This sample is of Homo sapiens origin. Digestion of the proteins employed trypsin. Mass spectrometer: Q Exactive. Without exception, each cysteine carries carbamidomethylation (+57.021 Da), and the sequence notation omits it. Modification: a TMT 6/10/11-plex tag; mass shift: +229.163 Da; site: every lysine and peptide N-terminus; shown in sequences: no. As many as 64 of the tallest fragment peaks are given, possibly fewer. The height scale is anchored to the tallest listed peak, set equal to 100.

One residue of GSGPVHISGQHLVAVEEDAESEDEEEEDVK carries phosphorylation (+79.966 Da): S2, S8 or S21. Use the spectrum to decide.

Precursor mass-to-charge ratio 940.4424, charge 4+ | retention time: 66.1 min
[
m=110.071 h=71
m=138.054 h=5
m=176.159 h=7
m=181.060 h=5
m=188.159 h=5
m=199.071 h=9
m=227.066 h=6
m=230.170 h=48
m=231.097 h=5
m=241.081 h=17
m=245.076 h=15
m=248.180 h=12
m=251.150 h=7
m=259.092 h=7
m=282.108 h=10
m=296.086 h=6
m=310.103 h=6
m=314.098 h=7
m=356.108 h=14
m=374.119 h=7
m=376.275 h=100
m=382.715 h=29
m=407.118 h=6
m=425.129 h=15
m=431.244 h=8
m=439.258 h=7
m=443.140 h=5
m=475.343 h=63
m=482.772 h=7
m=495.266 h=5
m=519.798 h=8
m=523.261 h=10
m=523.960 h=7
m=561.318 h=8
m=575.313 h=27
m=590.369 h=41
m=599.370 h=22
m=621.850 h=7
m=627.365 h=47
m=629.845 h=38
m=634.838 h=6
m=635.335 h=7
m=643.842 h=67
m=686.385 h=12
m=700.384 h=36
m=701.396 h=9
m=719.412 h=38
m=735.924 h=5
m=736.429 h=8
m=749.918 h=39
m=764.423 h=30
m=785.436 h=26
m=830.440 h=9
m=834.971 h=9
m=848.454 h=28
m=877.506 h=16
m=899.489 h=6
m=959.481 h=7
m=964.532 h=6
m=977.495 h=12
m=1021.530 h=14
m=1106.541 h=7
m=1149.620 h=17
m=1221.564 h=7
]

S21 is the site: GSGPVHISGQHLVAVEEDAES[+79.9663]EDEEEEDVK. Checked against b11^2+ at 643.842, b12^2+ at 700.384 and b13^2+ at 749.918: S21 fits, no fit for S8. The modification must be on S21, not on S2, to fit b5 at 627.365, b11^2+ at 643.842 and b13^2+ at 749.918.

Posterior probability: 99%
Interpreted peaks: 110.071: imm H, 227.066: ED-H2O internal, 230.170: tag ion, 231.097: EE-CO internal, 241.081: EE-H2O internal, 245.076: ED internal, 251.150: HI internal, 259.092: EE internal, 356.108: EED-H2O internal, 374.119: EED internal, 376.275: y1, 382.715: b6^2+, 431.244: b3, 439.258: b7^2+, 475.343: y2, 482.772: b8^2+, 523.960: b14^3+, 575.313: b10^2+, 590.369: y3, 599.370: a5, 627.365: b5, 634.838: b11-H2O^2+, 635.335: b11-NH3^2+, 643.842: b11^2+, 700.384: b12^2+, 701.396: y4-H2O, 719.412: y4, 736.429: a6, 749.918: b13^2+, 764.423: b6, 785.436: b14^2+, 830.440: y5-H2O, 834.971: b15^2+, 848.454: y5, 877.506: b7, 899.489: b16^2+, 959.481: y6-H2O, 964.532: b8, 977.495: y6, 1021.530: b18^2+, 1106.541: y7, 1149.620: b10, 1221.564: y8